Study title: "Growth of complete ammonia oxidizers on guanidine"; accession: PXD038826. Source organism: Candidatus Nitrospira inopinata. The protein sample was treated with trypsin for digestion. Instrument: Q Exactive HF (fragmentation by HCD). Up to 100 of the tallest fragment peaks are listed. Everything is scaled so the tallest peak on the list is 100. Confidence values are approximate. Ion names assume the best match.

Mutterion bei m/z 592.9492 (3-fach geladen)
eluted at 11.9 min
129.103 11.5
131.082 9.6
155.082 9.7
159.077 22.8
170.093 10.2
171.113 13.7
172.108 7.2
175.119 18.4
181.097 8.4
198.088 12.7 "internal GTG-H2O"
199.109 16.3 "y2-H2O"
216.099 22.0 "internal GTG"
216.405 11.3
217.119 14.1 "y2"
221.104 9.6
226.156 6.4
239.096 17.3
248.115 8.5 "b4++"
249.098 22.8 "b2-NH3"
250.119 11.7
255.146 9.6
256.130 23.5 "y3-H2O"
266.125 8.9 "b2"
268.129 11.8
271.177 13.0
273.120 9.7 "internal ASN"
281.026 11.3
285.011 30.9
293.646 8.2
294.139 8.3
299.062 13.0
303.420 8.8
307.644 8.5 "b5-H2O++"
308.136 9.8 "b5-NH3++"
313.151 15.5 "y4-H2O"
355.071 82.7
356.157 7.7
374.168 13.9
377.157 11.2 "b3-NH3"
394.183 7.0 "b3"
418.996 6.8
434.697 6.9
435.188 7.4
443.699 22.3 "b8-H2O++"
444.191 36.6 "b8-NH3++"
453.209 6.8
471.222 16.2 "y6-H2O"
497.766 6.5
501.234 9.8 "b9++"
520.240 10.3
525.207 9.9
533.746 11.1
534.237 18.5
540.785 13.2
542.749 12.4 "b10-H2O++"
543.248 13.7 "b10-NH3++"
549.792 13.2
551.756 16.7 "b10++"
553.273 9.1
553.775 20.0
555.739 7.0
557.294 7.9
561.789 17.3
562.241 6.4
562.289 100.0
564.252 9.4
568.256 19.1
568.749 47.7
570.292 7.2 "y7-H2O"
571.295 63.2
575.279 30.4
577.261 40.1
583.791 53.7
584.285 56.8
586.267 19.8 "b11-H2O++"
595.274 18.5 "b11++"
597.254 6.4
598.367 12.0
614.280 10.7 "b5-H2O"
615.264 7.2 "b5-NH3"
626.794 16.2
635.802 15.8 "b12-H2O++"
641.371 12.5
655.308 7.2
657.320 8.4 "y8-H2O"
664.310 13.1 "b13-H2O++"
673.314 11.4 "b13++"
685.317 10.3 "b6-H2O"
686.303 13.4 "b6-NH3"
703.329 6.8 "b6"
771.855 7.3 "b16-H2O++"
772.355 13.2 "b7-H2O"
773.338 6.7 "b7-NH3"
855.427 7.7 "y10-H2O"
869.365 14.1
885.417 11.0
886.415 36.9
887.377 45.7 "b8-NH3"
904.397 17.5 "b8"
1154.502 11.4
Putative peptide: QHQTHASNPTSVGTGGTP
Conf.: 0.99
Elemental formula: C72H113N25O28
Monoisotopic mass: 1775.8187 Da
Precursor mass error: +4.0 ppm
Bonds covered: 10 of 17
Taxon: Candidatus Nitrospira
Cleavage: one end was not made by the enzyme